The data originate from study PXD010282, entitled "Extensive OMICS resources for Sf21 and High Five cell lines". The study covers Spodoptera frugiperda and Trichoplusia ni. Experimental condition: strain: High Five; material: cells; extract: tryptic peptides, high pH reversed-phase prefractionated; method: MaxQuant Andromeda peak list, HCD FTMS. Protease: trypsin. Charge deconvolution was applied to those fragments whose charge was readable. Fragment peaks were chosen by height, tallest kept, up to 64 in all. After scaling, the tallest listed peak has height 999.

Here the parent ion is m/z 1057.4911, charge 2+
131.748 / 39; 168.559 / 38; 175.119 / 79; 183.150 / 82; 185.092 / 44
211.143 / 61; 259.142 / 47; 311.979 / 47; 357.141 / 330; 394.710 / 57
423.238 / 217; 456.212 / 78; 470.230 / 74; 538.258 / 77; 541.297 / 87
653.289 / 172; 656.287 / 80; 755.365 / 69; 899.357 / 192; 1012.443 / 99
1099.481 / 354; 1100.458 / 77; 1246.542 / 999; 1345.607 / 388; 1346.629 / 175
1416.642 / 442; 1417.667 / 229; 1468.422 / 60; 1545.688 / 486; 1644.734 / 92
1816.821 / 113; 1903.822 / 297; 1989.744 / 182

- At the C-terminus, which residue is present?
  Arginine [R].

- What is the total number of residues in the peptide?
  The peptide is 19 residues long.

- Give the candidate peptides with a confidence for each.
  LPSGDVEAVFSLMDDDFTR (0.99)

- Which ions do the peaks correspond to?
  175.119 -> y1, 423.238 -> y3, 538.258 -> y4, 653.289 -> y5, 899.357 -> y7, 1012.443 -> y8, 1099.481 -> y9, 1246.542 -> y10, 1345.607 -> y11, 1416.642 -> y12, 1545.688 -> y13, 1644.734 -> y14, 1816.821 -> y16, 1903.822 -> y17, 211.143 -> b2, 470.230 -> b5, 259.142 -> y2-NH3, 183.150 -> a2, 185.092 -> int PS, 357.141 -> int PSGD, 456.212 -> int PSGDV

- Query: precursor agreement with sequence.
  Theoretical m/z = 1057.4910, thus error = +0.1 ppm.

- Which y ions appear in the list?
  y1, y3, y4, y5, y7, y8, y9, y10, y11, y12, y13, y14, y16 and y17.

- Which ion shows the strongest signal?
  It is y10 at m/z 1246.542: the last 10 residues (FSLMDDDFTR), charge 1+.